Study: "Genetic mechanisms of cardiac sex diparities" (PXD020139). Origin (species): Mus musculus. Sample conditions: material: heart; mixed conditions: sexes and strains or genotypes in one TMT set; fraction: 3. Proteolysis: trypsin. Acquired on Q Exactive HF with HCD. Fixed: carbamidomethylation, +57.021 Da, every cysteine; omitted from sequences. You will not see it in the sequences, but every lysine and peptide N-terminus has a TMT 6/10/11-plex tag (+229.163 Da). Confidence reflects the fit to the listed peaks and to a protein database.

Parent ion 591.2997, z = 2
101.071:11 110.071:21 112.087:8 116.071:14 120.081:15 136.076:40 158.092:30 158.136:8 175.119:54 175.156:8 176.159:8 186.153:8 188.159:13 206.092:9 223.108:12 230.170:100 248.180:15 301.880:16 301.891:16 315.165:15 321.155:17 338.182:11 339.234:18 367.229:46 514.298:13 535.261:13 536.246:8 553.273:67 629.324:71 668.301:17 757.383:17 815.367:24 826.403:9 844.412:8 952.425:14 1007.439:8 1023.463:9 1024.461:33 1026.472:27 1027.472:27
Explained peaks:
Q immonium: 101.071
H immonium: 110.071
R-17 immonium: 112.087
F immonium: 120.081
Y immonium: 136.076
y1-17: 158.092
y1: 175.119
cleaved tag: 230.170
y2-17: 321.155
y2: 338.182
a1: 339.234
b1: 367.229
b2: 514.298
y4-18: 535.261
y4-17: 536.246
y4: 553.273
b3: 629.324
y5: 668.301
b4: 757.383
y6: 815.367
b5-18: 826.403
b5: 844.412
Leading candidate: HFDQSYR
Match probability: 0.99
PTMs: only the fixed ones | Calculated mass: 1180.5828 Da | Precursor error: +1.7 ppm | Bonds covered: 6 of 6 | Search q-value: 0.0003 | Protein: Myomesin 2 (Myom2, Q14BI5) | Order taken from the database: none